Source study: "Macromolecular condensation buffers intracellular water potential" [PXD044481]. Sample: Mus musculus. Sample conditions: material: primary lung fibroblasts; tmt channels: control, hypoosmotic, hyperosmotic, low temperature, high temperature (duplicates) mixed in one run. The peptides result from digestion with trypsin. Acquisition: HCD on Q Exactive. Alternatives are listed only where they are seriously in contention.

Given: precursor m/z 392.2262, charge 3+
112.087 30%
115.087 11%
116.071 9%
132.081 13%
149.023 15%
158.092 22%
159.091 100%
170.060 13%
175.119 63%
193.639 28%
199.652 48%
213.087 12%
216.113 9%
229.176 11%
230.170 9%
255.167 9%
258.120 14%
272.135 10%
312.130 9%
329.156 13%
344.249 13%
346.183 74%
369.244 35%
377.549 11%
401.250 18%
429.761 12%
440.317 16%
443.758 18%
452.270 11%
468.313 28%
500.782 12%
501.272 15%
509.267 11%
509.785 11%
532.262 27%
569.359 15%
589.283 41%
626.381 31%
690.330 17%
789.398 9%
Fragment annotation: 175.119 = y1 +R, 346.183 = y3 +GN, 532.262 = y4 +W, 589.283 = y5 +G, 690.330 = y6 +T, 789.398 = y7 +V, 193.639 = b1²⁺ +[TMT6plex]-R, 443.758 = b6²⁺, 500.782 = b7²⁺ +N, 158.092 = y1-NH3, 272.135 = y2-NH3, 329.156 = y3-NH3, 258.120 = y4-NH3²⁺, 468.313 = b2-NH3, 569.359 = b3-NH3, 626.381 = b4-NH3, 112.087 = R-NH3 immonium, 159.091 = W immonium, 230.170 = tag ion
Candidate peptides:
1. [TMT6plex]-RVTGWGNR 0.99
PTMs: a TMT 6/10/11-plex tag on the N-terminus | Protein match: Prothrombin (F2, P00735) | Termini: one end was not made by the enzyme | Order not fixed by the main ion series: none